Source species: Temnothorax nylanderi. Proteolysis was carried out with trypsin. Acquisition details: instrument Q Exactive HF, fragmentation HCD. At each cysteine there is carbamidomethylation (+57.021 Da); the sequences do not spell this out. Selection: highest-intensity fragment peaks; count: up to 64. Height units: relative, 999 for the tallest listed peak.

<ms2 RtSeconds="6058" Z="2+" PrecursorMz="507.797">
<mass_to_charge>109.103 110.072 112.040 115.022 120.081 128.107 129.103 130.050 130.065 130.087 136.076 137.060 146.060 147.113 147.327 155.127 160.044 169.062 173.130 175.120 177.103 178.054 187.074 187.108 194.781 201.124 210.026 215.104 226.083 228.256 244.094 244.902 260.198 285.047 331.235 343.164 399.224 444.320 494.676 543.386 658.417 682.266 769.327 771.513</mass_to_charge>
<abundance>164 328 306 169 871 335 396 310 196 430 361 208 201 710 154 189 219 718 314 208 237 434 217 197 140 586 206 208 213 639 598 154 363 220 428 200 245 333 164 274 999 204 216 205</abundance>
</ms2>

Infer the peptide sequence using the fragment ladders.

The precursor appears at m/z 507.797 with charge 2+; its neutral mass is 1013.579 Da.

Series: y; read from: C-terminus; start: water plus a proton (19.018):
y1 147.113: +128.095 = K
y2 260.198: +113.085 = L/I
y3 331.235: +71.037 = A
y4 444.320: +113.085 = L/I
y5 543.386: +99.066 = V
y6 658.417: +115.031 = D
Taking the last y ion from MH+ leaves 356.17 = residues left unassigned

b ladder, starting at 1.007 for a proton, read from the N-terminus:
b1 130.050: +129.043 = a gap consistent with E
b2 187.074: +57.024 = G
b3 244.094: +57.020 = G

Joining the ladders at b 244.094 and y 658.417: 113.08 = L/I

Together the steps give <129.043>GGLDVLALK, with each open stretch written as its mass. Leu and Ile weigh the same, so both are written L.

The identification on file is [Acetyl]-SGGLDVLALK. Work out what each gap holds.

[Acetyl]-S weighs 129.043, for the gap of 129.043.
Its calculated mass is 1013.576 Da, and the precursor gives 1013.579.

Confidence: 0.99
Peak assignments: 129.103 [y1-18] | 130.050 [b1] | 130.087 [y1-17] | 147.113 [y1] | 169.062 [b2-18] | 187.074 [b2] | 226.083 [b3-18] | 244.094 [b3] | 260.198 [y2] | 331.235 [y3] | 343.164 [internal GGLD] | 399.224 [internal DVLA] | 444.320 [y4] | 543.386 [y5] | 658.417 [y6]